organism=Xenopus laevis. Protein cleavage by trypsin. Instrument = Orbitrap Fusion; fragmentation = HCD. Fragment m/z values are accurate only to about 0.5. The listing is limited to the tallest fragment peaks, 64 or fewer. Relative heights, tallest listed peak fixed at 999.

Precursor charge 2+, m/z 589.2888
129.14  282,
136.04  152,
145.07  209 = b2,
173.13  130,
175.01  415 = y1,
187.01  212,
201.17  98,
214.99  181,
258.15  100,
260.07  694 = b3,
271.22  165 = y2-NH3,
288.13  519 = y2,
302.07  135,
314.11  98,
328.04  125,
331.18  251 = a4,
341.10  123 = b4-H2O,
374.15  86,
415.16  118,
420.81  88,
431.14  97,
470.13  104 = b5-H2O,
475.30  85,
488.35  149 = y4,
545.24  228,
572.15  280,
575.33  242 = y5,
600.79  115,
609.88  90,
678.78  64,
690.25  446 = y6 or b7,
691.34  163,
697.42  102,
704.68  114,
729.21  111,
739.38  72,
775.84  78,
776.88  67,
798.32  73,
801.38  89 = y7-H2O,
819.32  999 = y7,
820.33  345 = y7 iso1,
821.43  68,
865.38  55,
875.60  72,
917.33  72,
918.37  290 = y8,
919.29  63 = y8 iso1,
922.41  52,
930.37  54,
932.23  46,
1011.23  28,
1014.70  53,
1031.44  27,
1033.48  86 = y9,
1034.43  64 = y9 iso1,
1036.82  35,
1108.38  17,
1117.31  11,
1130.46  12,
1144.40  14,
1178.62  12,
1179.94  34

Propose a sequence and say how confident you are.
SGDVEDSTVLR
Chance of being right: 99%

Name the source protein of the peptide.
Faf1-prov protein (faf1.S, Q7ZXB9), residues 154 to 164; it is shared, with other genes numbering 1.